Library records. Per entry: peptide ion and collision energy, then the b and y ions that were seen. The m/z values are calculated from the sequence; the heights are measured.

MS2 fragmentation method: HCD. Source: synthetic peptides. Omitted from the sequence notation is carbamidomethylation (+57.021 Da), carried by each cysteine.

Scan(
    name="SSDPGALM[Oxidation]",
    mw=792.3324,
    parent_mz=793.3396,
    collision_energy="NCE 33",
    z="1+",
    data={
    166.053: (0.210, "y1"),
    279.137: (0.420, "y2"),
    290.098: (0.030, "b3"),
    350.174: (0.060, "y3"),
    407.196: (0.050, "y4"),
    444.173: (0.060, "b5"),
    504.249: (1.000, "y5"),
    515.210: (0.370, "b6"),
    619.276: (0.070, "y6"),
    628.294: (0.300, "b7")
}
)

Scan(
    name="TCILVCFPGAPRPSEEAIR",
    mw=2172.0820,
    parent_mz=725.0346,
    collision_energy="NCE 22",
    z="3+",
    data={
    175.119: (0.020, "y1"),
    262.086: (0.430, "b2"),
    375.170: (0.340, "b3"),
    488.254: (0.200, "b4"),
    527.786: (0.060, "y9^2+"),
    563.304: (0.020, "y10^2+"),
    587.322: (0.110, "b5"),
    591.815: (0.010, "y11^2+"),
    640.341: (0.200, "y12^2+"),
    704.357: (0.020, "y6"),
    713.875: (0.230, "y13^2+"),
    747.353: (0.030, "b6"),
    793.891: (0.990, "y14^2+"),
    843.425: (0.820, "y15^2+"),
    894.421: (0.040, "b7"),
    899.967: (1.000, "y16^2+"),
    956.509: (0.670, "y17^2+"),
    957.511: (0.280, "y8")
}
)

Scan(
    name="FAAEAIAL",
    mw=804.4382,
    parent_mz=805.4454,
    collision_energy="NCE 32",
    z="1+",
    data={
    203.139: (0.120, "y2"),
    219.113: (0.510, "b2"),
    290.150: (0.640, "b3"),
    419.193: (0.620, "b4"),
    490.230: (1.000, "b5"),
    603.314: (0.240, "b6"),
    674.351: (0.040, "b7")
}
)